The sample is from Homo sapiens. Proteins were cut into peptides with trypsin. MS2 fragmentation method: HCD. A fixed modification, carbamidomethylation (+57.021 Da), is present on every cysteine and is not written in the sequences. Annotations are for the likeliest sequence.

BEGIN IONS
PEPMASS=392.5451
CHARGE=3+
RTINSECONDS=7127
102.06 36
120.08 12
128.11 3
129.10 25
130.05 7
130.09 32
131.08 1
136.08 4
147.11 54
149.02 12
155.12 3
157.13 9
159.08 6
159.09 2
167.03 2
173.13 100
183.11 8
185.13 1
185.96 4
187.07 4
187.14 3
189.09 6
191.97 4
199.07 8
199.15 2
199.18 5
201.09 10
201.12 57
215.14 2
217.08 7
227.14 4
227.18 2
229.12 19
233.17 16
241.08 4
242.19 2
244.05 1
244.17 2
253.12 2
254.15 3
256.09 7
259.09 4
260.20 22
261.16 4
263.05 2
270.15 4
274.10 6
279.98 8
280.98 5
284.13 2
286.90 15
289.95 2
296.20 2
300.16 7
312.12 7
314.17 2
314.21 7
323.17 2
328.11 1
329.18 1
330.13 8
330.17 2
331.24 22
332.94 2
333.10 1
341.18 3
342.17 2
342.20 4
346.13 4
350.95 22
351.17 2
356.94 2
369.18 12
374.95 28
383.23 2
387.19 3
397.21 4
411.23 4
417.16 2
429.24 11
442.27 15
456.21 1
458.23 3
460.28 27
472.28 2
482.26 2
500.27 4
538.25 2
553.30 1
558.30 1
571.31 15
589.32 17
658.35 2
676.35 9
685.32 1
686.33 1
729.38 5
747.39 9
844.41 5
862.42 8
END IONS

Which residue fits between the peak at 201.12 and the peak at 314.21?
Observed difference: 113.09. Matching residue: leucine or isoleucine (L/I). Residue mass: 113.08.

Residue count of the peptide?
11 amino acid residues.

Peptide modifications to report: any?
Negative.

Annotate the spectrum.
147.11 is y_1 +K, 260.20 is y_2 +I, 331.24 is y_3 +A, 460.28 is y_4 +E, 589.32 is y_5 +E, 676.35 is y_6 +S, 747.39 is y_7 +A, 862.42 is y_8 +D, 201.12 is b_2 +SL, 314.21 is b_3 +L, 429.24 is b_4 +D, 500.27 is b_5 +A, 129.10 is y_1-H2O, 130.09 is y_1-NH3, 242.19 is y_2-H2O, 442.27 is y_4-H2O, 571.31 is y_5-H2O, 658.35 is y_6-H2O, 729.38 is y_7-H2O, 844.41 is y_8-H2O, 183.11 is b_2-H2O, 296.20 is b_3-H2O, 411.23 is b_4-H2O, 482.26 is b_5-H2O, 173.13 is a_2, 472.28 is a_5, 131.08 is AS-CO internal, 157.13 is AI-CO internal, 159.08 is AS internal, 185.13 is AI internal, 187.07 is DA internal, 189.09 is SE-CO internal, 199.07 is SE-H2O internal, 199.18 is LL-CO internal, 201.09 is EA internal, 217.08 is SE internal, 227.18 is LL internal, 229.12 is LD internal, 241.08 is EE-H2O internal, 256.09 is DAS-H2O internal, 259.09 is EE internal, 274.10 is DAS internal, 300.16 is LDA internal, 312.12 is EEA-H2O internal, 314.17 is EAI internal, 328.11 is SEE-H2O internal, 330.13 is EEA internal, 342.20 is LLD internal, 346.13 is SEE internal, 387.19 is LDAS internal, 417.16 is ASEE internal, 102.06 is imm E

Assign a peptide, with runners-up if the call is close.
SLLDASEEAIK (very strong)

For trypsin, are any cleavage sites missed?
None.

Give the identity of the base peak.
The annotation at m/z 173.13 is a_2, which stands for the first 2 residues (SL), charge 1+, minus CO.